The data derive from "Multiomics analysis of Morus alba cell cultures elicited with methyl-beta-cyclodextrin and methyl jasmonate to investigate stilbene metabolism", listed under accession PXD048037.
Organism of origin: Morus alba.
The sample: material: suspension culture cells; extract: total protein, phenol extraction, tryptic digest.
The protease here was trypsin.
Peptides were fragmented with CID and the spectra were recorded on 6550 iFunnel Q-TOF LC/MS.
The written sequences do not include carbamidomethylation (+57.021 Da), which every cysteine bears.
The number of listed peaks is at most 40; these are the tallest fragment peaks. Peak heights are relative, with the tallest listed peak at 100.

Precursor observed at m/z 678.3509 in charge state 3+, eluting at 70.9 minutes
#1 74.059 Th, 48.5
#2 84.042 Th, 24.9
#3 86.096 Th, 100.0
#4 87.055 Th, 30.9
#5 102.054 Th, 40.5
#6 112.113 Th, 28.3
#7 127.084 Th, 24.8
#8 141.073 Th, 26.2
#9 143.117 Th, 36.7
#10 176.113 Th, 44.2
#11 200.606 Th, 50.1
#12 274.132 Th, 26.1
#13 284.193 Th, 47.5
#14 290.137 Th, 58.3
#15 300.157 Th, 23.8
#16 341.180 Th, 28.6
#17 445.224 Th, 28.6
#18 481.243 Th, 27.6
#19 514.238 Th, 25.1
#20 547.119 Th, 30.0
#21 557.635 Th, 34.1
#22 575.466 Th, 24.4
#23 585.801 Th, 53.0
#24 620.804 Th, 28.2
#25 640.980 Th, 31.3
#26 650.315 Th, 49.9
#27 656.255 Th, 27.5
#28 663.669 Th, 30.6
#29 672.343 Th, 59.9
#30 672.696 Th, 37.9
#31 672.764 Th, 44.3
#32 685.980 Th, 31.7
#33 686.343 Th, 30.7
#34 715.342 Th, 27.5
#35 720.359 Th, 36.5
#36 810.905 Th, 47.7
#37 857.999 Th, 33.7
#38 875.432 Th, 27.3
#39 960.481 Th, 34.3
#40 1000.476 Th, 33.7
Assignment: IGLEYSLSGLTGNTLDSHR - very likely
Theoretical neutral mass: 2032.0225 Da
Error: +4.1 ppm
Bond coverage: 6 of 18
Residues the ladder does not order: G2-L3, Y5-S8, G9-L10, T11-L15, D16-R19
Peak assignments: {"y4": 514.238, "y9": 1000.476, "y11 2+": 585.801, "y15 2+": 810.905, "y16 2+": 875.432, "y18 2+": 960.481, "b3": 284.193, "y12-NH3 2+": 620.804, "y14-H2O 2+": 720.359, "a2": 143.117, "precursor-H2O 3+": 672.343, "internal-GLE": 300.157, "imm(T)": 74.059, "imm(L/I)": 86.096, "imm(N)": 87.055, "imm(E)": 102.054}